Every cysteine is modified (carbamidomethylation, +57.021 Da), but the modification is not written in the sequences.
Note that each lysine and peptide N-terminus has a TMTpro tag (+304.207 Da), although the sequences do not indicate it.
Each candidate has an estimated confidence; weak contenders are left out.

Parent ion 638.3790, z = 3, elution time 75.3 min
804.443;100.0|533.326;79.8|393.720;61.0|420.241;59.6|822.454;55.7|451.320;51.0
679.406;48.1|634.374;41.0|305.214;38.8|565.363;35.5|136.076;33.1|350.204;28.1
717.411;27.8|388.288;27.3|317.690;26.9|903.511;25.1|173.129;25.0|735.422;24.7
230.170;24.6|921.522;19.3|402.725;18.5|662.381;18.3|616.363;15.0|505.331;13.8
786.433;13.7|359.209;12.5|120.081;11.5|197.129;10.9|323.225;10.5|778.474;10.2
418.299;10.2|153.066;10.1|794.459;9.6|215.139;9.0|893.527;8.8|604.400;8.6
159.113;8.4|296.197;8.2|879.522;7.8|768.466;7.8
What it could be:
1. DITTSVLTVNNK (prob. 99%)
PTMs: only the fixed ones | Chemical formula: C71[13C]14H147N17[15N]4O27 | Error: +1.3 ppm | Intensity explained: 67% | Bond coverage: 11 of 11 | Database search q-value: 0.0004 | Precursor neutral mass: 1912.115 Da | Stretches of unproven order: none
Labelled peaks: int IT-H2O = 197.129, int IT = 215.139, whole tag = 305.214, b1 = 420.241, y1 = 451.320, a2 = 505.331, b2 = 533.326, y2 = 565.363, b3-H2O = 616.363, b3 = 634.374, y3-NH3 = 662.381, y3 = 679.406, b4-H2O = 717.411, b4 = 735.422, y4 = 778.474, a5 = 794.459, b5-H2O = 804.443, b5 = 822.454, y5 = 879.522, a6 = 893.527, b6-H2O = 903.511, b6 = 921.522

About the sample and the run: The sample analysed here came from Rattus norvegicus. Experimental condition: strain: Wistar (RjHan:WI), male; material: liver; fraction: 1. Digestion of the proteins employed trypsin. Acquisition: HCD on Q Exactive HF.